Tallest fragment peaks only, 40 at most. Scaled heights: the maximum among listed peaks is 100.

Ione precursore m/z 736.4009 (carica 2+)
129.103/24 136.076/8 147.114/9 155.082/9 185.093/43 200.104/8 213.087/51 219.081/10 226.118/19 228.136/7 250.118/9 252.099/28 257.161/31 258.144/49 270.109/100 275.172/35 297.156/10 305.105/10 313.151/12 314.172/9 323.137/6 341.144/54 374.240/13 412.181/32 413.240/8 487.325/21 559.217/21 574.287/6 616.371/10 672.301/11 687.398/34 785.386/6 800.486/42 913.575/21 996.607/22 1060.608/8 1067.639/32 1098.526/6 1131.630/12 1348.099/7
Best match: DPGAAM[+15.9949]ILAELVQK [very high]
Monoisotopic mass: 1470.7752 Da | Mass error: +8.2 ppm | Matched intensity: 91% | Bonds covered: 12 of 13 | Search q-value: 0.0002 | From protein: methylmalonate-semialdehyde dehydrogenase (CoA acylating) (SMACR_04851, A0A8S8ZY10) | Protein positions: 264-277 | Precursor neutral mass: 1470.787 Da | Order taken from the database: D1-P2
Labelled peaks:
- 147.114: y1
- 275.172: y2
- 374.240: y3
- 487.325: y4
- 616.371: y5
- 687.398: y6
- 800.486: y7
- 913.575: y8
- 1060.608: y9
- 1131.630: y10
- 213.087: b2
- 270.109: b3
- 341.144: b4
- 412.181: b5
- 559.217: b6
- 672.301: b7
- 785.386: b8
- 129.103: y1-18
- 257.161: y2-18
- 258.144: y2-17
- 996.607: y9-64
- 252.099: b3-18
- 323.137: b4-18
- 185.093: a2
- 313.151: a4
- 155.082: int PG
- 200.104: int GAA
- 219.081: int AM[+15.9949]
- 226.118: int PGA
- 228.136: int VQ
- 297.156: int PGAA
- 314.172: int LAE
- 413.240: int AELV

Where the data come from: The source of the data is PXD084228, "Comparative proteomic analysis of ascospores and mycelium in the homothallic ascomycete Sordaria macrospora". The biological source of the sample is Sordaria macrospora. Mycelium (liquid SWG, 4 days) or ascospores (solid SWG, 9-12 days) ground in liquid nitrogen, lysed; 12% SDS-PAGE lanes cut into 6 slices, in-gel digestion, C18 STAGE tips; nanoLC C18 on Q Exactive HF, data-dependent top-10 HCD. Sample details: genotype: wild type; medium: SWG medium. The protease used was trypsin. The spectra come from Q Exactive HF, and fragmentation was by HCD.